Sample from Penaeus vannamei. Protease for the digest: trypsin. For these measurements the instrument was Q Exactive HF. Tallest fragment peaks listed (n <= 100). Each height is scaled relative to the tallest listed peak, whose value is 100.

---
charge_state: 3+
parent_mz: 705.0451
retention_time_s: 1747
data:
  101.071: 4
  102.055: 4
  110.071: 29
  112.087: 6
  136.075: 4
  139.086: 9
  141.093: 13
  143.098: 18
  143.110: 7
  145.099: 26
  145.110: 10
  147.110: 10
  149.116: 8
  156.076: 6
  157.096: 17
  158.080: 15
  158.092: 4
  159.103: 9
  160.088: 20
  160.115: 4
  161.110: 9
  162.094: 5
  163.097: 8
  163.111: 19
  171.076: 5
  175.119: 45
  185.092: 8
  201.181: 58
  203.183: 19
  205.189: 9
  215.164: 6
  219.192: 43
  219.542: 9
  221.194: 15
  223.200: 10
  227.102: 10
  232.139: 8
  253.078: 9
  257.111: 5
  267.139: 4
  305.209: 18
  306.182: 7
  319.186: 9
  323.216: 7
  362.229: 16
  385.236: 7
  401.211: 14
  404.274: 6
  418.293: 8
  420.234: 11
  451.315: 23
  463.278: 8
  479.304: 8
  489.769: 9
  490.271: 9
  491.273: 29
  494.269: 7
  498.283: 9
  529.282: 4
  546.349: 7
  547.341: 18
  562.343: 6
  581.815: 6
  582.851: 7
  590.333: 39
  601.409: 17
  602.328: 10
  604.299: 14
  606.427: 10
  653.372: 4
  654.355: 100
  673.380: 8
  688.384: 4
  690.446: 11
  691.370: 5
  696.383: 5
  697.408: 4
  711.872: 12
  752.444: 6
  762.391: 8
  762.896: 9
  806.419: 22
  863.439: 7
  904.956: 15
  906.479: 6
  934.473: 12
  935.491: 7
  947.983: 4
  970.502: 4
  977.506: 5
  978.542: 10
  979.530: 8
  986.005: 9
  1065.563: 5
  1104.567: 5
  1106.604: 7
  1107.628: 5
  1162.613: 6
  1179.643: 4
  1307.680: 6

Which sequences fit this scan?
[iTRAQ8plex]-GEVTN[Deamidated]GAPSPEVIRPER 99%

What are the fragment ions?
y1: 175.119
y3: 401.211
y6²⁺: 385.236
y8²⁺: 498.283
y10: 1179.643
y10²⁺: 590.333
y12²⁺: 654.355
y13²⁺: 711.872
y14²⁺: 762.391
b1: 362.229
b2: 491.273
b5: 806.419
b6: 863.439
b7: 934.473
y1-NH3: 158.092
y5-NH3: 653.372
y6-NH3: 752.444
y8-NH3: 978.542
y8-NH3²⁺: 489.769
y9-NH3: 1065.563
y10-NH3: 1162.613
y10-NH3²⁺: 581.815
b4-H2O: 673.380
a2: 463.278
a3: 562.343
a7: 906.479
immonium E: 102.055
immonium R-NH3: 112.087
intact tag: 305.209
y8-NH3²⁺ isotope: 490.271
y14²⁺ isotope: 762.896

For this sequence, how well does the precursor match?
Calc. m/z 705.0445, error +0.8 ppm.

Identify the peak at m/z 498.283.
m/z 498.283 corresponds to y8²⁺, i.e. the last 8 residues (PEVIRPER), charge 2+.

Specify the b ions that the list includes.
b1, b2, b5, b6 and b7.

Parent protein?
I-connectin (C7M84_016129, A0A3R7NSY1), residues 277 to 293 (not unique: other genes encoding it, 1).